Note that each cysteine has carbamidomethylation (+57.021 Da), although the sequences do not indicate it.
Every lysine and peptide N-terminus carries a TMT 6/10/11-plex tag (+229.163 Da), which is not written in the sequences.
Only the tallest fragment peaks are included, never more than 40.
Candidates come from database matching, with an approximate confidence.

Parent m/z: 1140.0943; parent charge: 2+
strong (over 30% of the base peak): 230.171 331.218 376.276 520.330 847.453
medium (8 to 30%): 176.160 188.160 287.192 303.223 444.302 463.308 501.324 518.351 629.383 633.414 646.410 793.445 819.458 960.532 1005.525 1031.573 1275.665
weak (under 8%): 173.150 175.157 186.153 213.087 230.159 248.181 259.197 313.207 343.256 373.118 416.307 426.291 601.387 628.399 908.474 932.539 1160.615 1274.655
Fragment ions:
  213.087 int(PD)
  230.171 tag ion
  303.223 a1
  331.218 b1
  373.118 int(PDC)
  376.276 y1
  416.307 a2
  426.291 b2-H2O
  444.302 b2
  463.308 y2
  501.324 b3
  520.330 y3
  601.387 a4
  629.383 b4
  633.414 y4
  793.445 y5
  819.458 a5
  847.453 b5
  908.474 y6
  932.539 a6
  960.532 b6
  1005.525 y7
  1031.573 b7
  1160.615 b8
  1274.655 b9
Rank 1: TLGQW[+31.9898]IAENPDCLGSK (confidence 90%)
Mods: dioxidation on W5 | Formula: C93[13C]8H161N23[15N]2O32S | Mass error: +3.1 ppm | Backbone bonds with an ion: 15 of 15 | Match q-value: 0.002 | Protein match: Mannose-6-phosphate isomerase (Mpi, Q924M7) | Organism: Mus musculus | Measured neutral mass: 2278.174 Da

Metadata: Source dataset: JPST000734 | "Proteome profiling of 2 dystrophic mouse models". The sample material stems from Mus musculus. Sample conditions: strain: C57BL/6 background; material: tibialis anterior muscle; health: mixed: healthy and Duchenne muscular dystrophy models; time: 80 weeks of age; multiplexed genotypes: wild type, mdx, mdx52 (3 mice each); fraction: IEF fraction 40. The digesting enzyme was trypsin. Run on Q Exactive, fragmented with HCD.